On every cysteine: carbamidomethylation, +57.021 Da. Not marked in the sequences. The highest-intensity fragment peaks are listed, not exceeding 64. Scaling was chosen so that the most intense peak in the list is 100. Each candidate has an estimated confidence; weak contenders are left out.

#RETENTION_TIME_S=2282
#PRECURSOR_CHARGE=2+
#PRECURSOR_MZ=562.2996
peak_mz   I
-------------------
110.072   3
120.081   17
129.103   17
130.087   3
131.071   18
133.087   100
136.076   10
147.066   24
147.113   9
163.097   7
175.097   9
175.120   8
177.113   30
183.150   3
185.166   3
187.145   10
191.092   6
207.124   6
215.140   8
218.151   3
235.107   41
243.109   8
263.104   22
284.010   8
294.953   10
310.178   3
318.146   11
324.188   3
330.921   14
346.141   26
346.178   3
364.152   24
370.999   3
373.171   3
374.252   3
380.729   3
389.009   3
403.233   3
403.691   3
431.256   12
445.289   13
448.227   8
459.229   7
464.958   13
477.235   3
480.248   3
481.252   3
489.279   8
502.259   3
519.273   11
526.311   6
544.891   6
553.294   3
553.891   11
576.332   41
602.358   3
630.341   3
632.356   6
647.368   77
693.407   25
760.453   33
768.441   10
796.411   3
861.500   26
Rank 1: DFTLAMAARK
Match confidence: highly likely, 90%
Elemental formula: C49H82N14O14S | Error: -0.8 ppm | Explained intensity: 49% | Bond coverage: 7 of 9 | Source protein: Olfactomedin-like protein 3 (OLFML3, Q9NRN5) | Protein positions: 188-197 | Observed mass: 1122.585 Da | Order not shown by the fragments: D1-F2, A8-R9
Assigned peaks:
- 120.08: imm F
- 129.10: y1-H2O
- 130.09: y1-NH3
- 147.11: y1
- 187.15: int. TL-CO
- 215.14: int. TL
- 235.11: a2
- 263.10: b2
- 324.19: y6^2
- 346.14: b3-H2O
- 364.15: b3
- 374.25: y3
- 380.73: y7^2
- 431.26: y8^2
- 445.29: y4
- 459.23: b4-H2O
- 477.24: b4
- 480.25: b9-H2O^2
- 553.29: precursor-H2O^2
- 576.33: y5
- 630.34: y6-NH3
- 647.37: y6
- 760.45: y7
- 861.50: y8

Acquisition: Biological source: Homo sapiens. The protein sample was treated with trypsin for digestion. Which fragmentation method? HCD.